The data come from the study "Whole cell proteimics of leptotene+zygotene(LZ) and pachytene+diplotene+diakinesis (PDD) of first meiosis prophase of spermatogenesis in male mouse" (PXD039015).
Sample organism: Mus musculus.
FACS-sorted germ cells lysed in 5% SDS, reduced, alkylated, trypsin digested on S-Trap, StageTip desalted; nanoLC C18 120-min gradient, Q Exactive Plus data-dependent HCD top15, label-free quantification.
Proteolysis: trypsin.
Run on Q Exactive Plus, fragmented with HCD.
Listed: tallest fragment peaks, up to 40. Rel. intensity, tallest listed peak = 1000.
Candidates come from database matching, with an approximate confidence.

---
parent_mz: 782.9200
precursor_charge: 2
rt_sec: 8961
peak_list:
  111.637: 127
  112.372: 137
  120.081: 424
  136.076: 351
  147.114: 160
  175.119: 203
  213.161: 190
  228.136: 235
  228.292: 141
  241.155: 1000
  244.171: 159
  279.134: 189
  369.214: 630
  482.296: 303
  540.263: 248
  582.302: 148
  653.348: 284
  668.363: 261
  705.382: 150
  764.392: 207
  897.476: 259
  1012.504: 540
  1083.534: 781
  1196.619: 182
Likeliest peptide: [+27.9949]-LVQLADMLLNHNR
Estimated probability: 0.85
Modified residues: formylation on the N-terminus; Chemical formula: C67H113N21O20S; Calculated monoisotopic mass: 1563.8191 Da; Precursor mass error: +4.0 ppm; Cleavages seen: 8 of 12; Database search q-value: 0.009; Taxon: Mus musculus; Residues the ladder does not order: L1-V2, M7-L8, N10-N12
Peaks accounted for: y1 175.119, a2 213.161, VQ internal 228.136, b2 241.155, b3 369.214, b4 482.296, y4 540.263, y5 653.348, b6 668.363, y7 897.476, y8 1012.504, y9 1083.534, y10 1196.619